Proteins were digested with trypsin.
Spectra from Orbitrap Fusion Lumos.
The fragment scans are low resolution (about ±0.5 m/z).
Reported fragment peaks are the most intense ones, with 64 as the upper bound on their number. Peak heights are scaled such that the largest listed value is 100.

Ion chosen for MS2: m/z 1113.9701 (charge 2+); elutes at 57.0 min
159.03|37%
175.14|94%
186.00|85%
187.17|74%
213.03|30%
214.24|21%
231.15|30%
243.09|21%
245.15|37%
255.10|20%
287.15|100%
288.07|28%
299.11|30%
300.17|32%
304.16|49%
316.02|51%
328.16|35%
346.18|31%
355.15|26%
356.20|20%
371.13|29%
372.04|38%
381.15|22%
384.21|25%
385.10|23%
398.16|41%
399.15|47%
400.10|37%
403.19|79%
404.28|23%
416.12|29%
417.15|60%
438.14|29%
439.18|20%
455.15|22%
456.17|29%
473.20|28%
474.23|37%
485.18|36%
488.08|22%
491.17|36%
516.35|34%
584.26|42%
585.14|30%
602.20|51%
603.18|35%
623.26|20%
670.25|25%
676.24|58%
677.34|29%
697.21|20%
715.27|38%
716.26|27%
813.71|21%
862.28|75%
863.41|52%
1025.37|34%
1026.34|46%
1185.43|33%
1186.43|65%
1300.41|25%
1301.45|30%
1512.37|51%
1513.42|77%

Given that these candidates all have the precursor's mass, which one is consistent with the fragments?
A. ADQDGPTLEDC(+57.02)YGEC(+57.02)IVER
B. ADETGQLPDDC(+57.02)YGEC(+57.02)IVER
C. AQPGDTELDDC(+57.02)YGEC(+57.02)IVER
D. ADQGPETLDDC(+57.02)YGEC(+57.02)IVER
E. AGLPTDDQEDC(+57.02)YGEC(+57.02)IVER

B, peptide ADETGQLPDDC(+57.02)YGEC(+57.02)IVER.

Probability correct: 0.99
Fragment annotation: 175.14 (y1), 304.16 (y2), 403.19 (y3), 516.35 (y4), 676.24 (y5), 862.28 (y7), 1025.37 (y8), 1185.43 (y9), 1300.41 (y10), 1512.37 (y12), 813.71 (y13^2), 316.02 (b3), 417.15 (b4), 474.23 (b5), 602.20 (b6), 715.27 (b7), 399.15 (b4-18), 456.17 (b5-18), 697.21 (b7-18), 159.03 (a2), 404.28 (y3 iso1), 677.34 (y5 iso1), 863.41 (y7 iso1)